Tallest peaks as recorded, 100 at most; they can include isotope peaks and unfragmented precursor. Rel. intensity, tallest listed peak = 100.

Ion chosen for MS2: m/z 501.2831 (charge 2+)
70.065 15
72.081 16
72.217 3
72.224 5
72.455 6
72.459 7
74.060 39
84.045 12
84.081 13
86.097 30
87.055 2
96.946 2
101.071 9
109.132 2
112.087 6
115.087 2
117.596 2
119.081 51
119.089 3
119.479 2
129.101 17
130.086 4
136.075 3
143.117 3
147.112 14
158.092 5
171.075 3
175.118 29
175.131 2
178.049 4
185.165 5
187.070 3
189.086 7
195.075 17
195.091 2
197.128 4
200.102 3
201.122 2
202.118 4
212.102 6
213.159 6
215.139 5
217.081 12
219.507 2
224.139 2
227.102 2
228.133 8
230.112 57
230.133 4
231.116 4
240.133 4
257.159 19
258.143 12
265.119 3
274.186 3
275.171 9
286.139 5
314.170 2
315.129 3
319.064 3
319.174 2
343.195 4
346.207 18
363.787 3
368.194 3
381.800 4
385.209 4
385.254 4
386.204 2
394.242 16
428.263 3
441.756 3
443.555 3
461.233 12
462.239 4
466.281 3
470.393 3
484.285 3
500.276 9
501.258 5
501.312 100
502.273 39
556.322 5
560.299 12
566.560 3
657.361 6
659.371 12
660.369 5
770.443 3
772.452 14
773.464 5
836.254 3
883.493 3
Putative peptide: TQIVVDAQK
Match probability: 99%
Molecular formula: C43H76N12O15; Mass error: -3.7 ppm; Matched intensity: 43%; Cleavages seen: 7 of 8; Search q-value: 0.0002; Source protein: Uncharacterized protein (NITMOv2_3625, A0A0K2GHC7); Species: Nitrospira moscoviensis; Neutral mass: 1000.552 Da; Order taken from the database: T1-Q2
Peaks accounted for: imm. V 72.081; a1 74.060; imm. Q-NH3 84.045; imm. K-NH3 84.081; imm. L/I 86.097; imm. Q 101.071; y1-H2O 129.101; y1-NH3 130.086; y1 147.112; a2 202.118; b2-H2O 212.102; b2 230.112; b2 isotope 231.116; y2-H2O 257.159; y2-NH3 258.143; y2 275.171; int VDA 286.139; int VVD 314.170; int DAQ 315.129; b3 343.195; y3 346.207; y8-H2O 2+ 441.756; y4 461.233; y4 isotope 462.239; y5 560.299; y6 659.371; y6 isotope 660.369; y7 772.452

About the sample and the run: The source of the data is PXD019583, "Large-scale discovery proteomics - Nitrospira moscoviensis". The specimen is from Nitrospira moscoviensis. Sample details: run type: fraction series; strain: M-1; genome: NZ_CP011801.1; material: cells; medium: NOB mineral salts medium with nitrite; setting: membrane bioreactor, steady state; extract: soluble protein fraction, high pH reversed-phase fractionated; fraction: high pH fraction 2. Peptides were generated by digestion with trypsin. Acquisition instrument: Q Exactive.